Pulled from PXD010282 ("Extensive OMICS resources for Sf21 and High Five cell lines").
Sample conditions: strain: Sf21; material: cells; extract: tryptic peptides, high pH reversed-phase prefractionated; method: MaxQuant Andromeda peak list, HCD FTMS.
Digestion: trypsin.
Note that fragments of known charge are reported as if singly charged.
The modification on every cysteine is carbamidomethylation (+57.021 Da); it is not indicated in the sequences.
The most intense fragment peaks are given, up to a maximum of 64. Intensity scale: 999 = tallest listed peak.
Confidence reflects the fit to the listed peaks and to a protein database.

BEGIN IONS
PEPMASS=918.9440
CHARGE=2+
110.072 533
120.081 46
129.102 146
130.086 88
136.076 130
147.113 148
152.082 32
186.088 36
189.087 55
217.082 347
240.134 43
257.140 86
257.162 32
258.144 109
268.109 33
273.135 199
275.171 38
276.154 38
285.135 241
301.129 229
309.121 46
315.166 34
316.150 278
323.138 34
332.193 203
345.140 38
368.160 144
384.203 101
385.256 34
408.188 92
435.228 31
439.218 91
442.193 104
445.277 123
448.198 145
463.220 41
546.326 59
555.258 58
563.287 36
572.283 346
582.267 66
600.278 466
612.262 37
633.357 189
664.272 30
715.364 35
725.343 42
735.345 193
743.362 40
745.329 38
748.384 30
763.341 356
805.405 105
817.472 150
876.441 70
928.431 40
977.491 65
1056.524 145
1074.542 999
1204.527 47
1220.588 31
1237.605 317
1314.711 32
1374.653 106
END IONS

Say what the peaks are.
{"y(1) +K": 147.113, "y(2) +Q": 275.171, "y(3) +G": 332.193, "y(4) +L": 445.277, "y(5) +T": 546.326, "y(6) +S": 633.357, "y(7) +D": 748.384, "y(8) +G": 805.405, "y(9) +A": 876.441, "y(10) +T": 977.491, "y(11) +P": 1074.542, "y(12) +Y": 1237.605, "y(13) +H": 1374.653, "b(2) +SE": 217.082, "b(3) +V": 316.150, "b(4) +F": 463.220, "b(5) +H": 600.278, "b(6) +Y": 763.341, "b(11)": 1204.527, "y(1)-H2O": 129.102, "y(1)-NH3": 130.086, "y(2)-H2O": 257.162, "y(2)-NH3": 258.144, "y(3)-NH3": 315.166, "y(11)-H2O": 1056.524, "y(12)-NH3": 1220.588, "b(5)-H2O": 582.267, "b(6)-H2O": 745.329, "a(2)": 189.087, "a(5)": 572.283, "a(6)": 735.345, "internal GQ": 186.088, "internal FH-CO": 257.140, "internal HY-CO": 273.135, "internal FH": 285.135, "internal HY": 301.129, "internal TAGD": 345.140, "internal VFH": 384.203, "internal PTAGD": 442.193, "internal FHY": 448.198, "immonium H": 110.072, "immonium F": 120.081, "immonium Y": 136.076}

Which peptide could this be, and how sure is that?
SEVFHYPTAGDSTLGQK
Est. probability: 0.99

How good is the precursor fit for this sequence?
Against the calculated m/z of 918.9418, the error is +2.4 ppm.

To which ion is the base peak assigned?
The ion observed at m/z 1074.542 is y(11). It represents the last 11 residues (PTAGDSTLGQK), charge 1+.

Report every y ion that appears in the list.
y1, y2, y3, y4, y5, y6, y7, y8, y9, y10, y11, y12 and y13.

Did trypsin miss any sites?
Missed cleavages: none.